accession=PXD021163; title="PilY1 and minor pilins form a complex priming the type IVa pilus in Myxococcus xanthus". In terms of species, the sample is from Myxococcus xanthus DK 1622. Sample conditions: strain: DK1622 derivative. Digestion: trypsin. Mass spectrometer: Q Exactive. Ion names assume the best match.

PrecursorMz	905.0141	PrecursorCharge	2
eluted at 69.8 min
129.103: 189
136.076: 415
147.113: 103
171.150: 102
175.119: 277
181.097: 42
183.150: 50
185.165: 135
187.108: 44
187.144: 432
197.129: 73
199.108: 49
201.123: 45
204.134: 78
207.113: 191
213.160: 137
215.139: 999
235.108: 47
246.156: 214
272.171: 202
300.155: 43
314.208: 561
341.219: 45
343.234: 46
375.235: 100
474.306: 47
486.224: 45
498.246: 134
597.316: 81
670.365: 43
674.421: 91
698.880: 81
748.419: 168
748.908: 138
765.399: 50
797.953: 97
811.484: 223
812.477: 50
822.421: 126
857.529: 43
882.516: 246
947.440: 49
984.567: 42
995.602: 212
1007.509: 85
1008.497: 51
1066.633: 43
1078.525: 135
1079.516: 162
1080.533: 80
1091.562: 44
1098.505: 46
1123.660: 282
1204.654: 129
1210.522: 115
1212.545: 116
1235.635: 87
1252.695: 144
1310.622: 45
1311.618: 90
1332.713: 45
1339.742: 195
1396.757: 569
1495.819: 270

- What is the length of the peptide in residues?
  18 residues long.

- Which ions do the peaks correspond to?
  {"175.119": "y1 +R", "375.235": "y3 +SL", "474.306": "y4 +V", "674.421": "y6 +TV", "811.484": "y7 +H", "882.516": "y8 +A", "995.602": "y9 +L", "1066.633": "y10 +A", "1123.660": "y11 +G", "1252.695": "y12 +E", "1339.742": "y13 +S", "670.365": "y13(2+)", "1396.757": "y14 +G", "698.880": "y14(2+)", "1495.819": "y15 +V", "748.419": "y15(2+)", "797.953": "y16(2+) +V", "215.139": "b2 +TL", "314.208": "b3 +V", "197.129": "b2-H2O", "187.144": "a2", "185.165": "int LV-CO", "187.108": "int VS", "201.123": "int TV", "213.160": "int LV"}

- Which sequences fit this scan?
  TLVVGSEGALAHTVVSLR 0.99

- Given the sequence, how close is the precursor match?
  Calc. m/z 905.0151, error -1.1 ppm.

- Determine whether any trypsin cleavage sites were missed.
  Missed sites: 0.

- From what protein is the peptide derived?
  TonB-dependent receptor (MXAN_5726, Q1D0F9), residues 99 to 116.